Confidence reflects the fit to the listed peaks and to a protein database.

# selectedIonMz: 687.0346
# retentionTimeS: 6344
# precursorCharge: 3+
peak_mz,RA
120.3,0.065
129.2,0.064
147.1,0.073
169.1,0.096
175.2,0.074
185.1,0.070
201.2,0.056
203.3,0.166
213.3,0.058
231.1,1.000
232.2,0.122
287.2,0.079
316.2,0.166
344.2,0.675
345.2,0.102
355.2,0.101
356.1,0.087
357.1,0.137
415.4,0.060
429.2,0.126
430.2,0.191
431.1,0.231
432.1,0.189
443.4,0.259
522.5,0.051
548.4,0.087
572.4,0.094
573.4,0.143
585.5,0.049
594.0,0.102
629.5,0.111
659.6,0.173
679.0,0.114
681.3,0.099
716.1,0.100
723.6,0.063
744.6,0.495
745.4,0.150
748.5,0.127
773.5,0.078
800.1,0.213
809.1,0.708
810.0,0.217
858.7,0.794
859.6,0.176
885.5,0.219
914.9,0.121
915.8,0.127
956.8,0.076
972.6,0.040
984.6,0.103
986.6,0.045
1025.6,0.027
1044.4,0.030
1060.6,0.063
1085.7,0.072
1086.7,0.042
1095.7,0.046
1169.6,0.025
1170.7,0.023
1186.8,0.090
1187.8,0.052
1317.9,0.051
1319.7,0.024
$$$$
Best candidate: (+26)-FGIVEGLMTTVHSITATQK
Reliability: 90%
Alternative assignments: none
Modified residues: an acetaldehyde adduct on the N-terminus | Monoisotopic mass: 2058.0820 Da | Error: +0.0 ppm | Intensity explained: 68% | Cleavages seen: 13 of 18 | Residues whose order the peaks leave open: F1-G2, S13-I14, T15-Q18
Ion assignments: 120.3 = immonium F, 129.2 = y1-H2O, 147.1 = y1, 203.3 = a2, 231.1 = b2, 316.2 = a3, 344.2 = b3, 415.4 = a4, 430.2 = y4-NH3, 443.4 = b4, 548.4 = y5, 572.4 = b5, 594.0 = y11^2, 629.5 = b6, 659.6 = y12^2, 681.3 = prec-H2O^3, 716.1 = y13^2, 744.6 = y14^2, 748.5 = y7, 800.1 = y15-H2O^2, 809.1 = y15^2, 858.7 = y16^2, 885.5 = y8, 914.9 = y17^2, 984.6 = y9, 1085.7 = y10, 1086.7 = y10 13C, 1169.6 = y11-NH3, 1170.7 = y11-NH3 13C, 1186.8 = y11, 1187.8 = y11 13C, 1317.9 = y12

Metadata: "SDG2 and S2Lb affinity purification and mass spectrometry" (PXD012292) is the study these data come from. Sample: Arabidopsis thaliana. The sample: material: seedlings; time: 10 days old. Cleavage enzyme: trypsin. Mass spectrometer used: Orbitrap Fusion. Fragment tolerance: 0.5 m/z.